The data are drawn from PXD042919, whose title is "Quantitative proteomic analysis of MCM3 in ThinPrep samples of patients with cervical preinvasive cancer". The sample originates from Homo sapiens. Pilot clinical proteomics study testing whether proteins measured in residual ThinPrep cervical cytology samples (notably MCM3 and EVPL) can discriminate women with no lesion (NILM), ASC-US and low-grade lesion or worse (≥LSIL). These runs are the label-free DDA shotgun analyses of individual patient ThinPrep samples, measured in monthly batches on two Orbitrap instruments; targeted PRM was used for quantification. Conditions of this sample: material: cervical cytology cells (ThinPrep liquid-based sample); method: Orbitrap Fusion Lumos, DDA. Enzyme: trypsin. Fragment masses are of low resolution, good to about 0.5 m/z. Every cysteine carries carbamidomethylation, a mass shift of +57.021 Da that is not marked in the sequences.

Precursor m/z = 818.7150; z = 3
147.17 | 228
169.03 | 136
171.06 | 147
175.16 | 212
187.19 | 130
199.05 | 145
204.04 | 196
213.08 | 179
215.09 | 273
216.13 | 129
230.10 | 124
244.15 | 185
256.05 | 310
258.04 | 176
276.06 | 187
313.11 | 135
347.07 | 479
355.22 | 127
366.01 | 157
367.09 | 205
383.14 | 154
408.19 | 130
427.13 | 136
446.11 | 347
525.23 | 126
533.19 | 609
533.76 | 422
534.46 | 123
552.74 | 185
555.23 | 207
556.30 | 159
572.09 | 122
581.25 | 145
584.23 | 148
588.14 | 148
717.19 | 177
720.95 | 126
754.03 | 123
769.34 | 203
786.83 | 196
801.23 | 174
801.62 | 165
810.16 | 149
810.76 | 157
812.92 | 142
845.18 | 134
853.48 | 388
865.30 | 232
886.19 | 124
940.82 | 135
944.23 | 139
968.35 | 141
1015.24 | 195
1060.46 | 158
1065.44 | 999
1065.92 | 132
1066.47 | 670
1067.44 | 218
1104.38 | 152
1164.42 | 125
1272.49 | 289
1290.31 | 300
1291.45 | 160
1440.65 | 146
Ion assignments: 147.17: y1, 199.05: y3++, 258.04: b2-H2O, 276.06: b2, 347.07: b3, 446.11: b4, 533.19: y10++, 555.23: y5, 581.25: b10++, 801.23: b14++, 853.48: y8, 940.82: y17++, 968.35: y9, 1065.44: y10, 1272.49: b11-H2O
Best match: DCAVKPCQSDEVPDGIKSASYK [99%]
Formula: C102H164N28O38S2; Monoisotopic mass: 2453.1203 Da; Mass error: +1.2 ppm; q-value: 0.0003; Protein match: ERO1-like protein alpha (ERO1A, Q96HE7); Neutral mass: 2453.123 Da